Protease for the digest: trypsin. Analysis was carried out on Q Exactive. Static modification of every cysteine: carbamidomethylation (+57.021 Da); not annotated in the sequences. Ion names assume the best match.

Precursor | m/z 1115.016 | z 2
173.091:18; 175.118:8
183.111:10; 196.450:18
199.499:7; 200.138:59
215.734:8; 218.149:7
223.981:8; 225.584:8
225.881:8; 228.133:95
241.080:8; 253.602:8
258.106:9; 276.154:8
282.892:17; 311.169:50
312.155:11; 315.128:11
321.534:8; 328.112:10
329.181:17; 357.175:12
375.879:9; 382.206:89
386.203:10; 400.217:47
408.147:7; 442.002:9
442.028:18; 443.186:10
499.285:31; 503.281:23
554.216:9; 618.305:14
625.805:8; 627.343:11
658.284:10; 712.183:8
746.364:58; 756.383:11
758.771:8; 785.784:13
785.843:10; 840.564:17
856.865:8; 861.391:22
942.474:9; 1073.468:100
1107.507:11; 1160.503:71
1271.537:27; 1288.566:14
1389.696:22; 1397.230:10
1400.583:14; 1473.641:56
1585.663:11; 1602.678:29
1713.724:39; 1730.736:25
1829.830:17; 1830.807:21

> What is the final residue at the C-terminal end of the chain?
K = lysine.

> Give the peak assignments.
276.15 = y2, 503.28 = y4, 618.31 = y5, 746.36 = y7, 861.39 = y8, 1073.47 = y10, 1160.50 = y11, 1288.57 = y12, 1473.64 = y14, 1602.68 = y15, 1730.74 = y16, 228.13 = b2, 329.18 = b3, 400.22 = b4, 499.29 = b5, 627.34 = b6, 756.38 = b7, 1271.54 = y12-NH3, 1585.66 = y15-NH3, 1713.72 = y16-NH3, 856.87 = y16-H2O++, 311.17 = b3-H2O, 312.16 = b3-NH3, 382.21 = b4-H2O, 200.14 = a2, 173.09 = internal TA, 258.11 = internal QE, 315.13 = internal QEG, 328.11 = internal PDD, 357.18 = internal VQE, 443.19 = internal QEGQ

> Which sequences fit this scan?
NITAVQEGQQSPDDGADNLEK - 99%